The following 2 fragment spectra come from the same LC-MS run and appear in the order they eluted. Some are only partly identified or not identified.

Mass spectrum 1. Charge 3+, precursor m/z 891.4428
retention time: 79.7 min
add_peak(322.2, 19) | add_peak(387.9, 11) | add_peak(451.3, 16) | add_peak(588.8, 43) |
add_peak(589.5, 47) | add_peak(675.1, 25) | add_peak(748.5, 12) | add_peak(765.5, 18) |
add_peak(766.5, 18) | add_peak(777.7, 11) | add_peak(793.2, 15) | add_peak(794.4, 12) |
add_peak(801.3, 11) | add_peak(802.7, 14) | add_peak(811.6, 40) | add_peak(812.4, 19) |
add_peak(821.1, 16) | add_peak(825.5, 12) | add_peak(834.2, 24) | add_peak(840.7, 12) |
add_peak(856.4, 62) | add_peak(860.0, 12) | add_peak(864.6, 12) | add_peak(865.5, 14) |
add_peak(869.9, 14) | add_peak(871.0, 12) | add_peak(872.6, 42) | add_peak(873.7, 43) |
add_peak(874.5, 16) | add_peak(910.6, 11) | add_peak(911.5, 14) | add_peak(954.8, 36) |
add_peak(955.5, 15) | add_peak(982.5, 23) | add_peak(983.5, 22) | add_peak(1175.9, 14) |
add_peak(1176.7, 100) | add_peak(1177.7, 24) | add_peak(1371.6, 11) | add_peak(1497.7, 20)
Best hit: [+304.2071]-RTPDGTEN[+0.9840]GDFLALDLGGTN[+0.9840]FR
Posterior probability: 80%
Next best: other (prob. 20%)
Peak identities: y(2)+ (322.2) | b(4)++ (387.9) | y(11)++ (589.5) | b(10)++ (675.1) | b(11)++ or y(7)-NH3+ (748.5) | y(7)+ (765.5) | b(13)++ (840.7) | b(15)++ (954.8) | b(20)++ (1175.9) | b(8)+ (1176.7)

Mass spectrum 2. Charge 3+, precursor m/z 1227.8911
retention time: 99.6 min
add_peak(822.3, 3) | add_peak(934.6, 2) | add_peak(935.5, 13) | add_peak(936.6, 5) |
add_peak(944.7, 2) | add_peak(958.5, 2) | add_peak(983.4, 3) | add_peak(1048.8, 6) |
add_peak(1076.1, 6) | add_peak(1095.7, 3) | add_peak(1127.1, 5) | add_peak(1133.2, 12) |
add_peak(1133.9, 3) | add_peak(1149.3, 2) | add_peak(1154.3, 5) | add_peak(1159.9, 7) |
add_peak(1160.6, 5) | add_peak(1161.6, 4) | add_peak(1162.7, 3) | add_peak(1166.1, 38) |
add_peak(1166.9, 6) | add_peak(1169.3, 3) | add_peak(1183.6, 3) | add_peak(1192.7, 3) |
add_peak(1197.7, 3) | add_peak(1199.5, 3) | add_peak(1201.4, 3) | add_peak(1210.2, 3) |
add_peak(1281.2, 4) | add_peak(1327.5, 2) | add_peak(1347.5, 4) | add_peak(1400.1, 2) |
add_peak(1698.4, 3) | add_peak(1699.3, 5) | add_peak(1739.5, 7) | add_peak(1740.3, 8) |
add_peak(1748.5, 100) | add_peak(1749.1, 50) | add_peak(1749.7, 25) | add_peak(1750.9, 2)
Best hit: [+304.2071]-C[+57.0215]VEELPEWNFDGSSTLQSEGSNSDM[+15.9949]YLVPA
Posterior probability: 55%
Next best: other (prob. 45%)
Peak identities: b(4)+ (822.3) | b(5)+ (935.5) | b(5)+ isotope (936.6) | b(16)-H2O++ (1076.1) | b(17)++ (1149.3) | y(11)+ (1169.3) | b(18)-H2O++ (1183.6) | b(18)++ (1192.7) | b(8)+ (1347.5) | b(28)++ (1748.5)

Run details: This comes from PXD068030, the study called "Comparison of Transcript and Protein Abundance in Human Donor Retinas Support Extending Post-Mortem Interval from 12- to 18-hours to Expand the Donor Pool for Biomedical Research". In terms of species, the sample is from Homo sapiens. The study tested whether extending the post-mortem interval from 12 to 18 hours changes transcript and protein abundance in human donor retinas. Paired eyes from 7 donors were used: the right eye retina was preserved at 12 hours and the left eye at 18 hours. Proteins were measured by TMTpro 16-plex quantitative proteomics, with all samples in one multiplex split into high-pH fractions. Recorded for this sample: material: retina (macular punch inferior to fovea); mixed in multiplex: post-mortem interval 12 h and 18 h, 7 donors; fraction: high pH fraction 21% acetonitrile. The proteins were cleaved with trypsin. The mass spectrometer used was Orbitrap Eclipse, with CID as the fragmentation method. Fragment masses are of low resolution, good to about 0.5 m/z.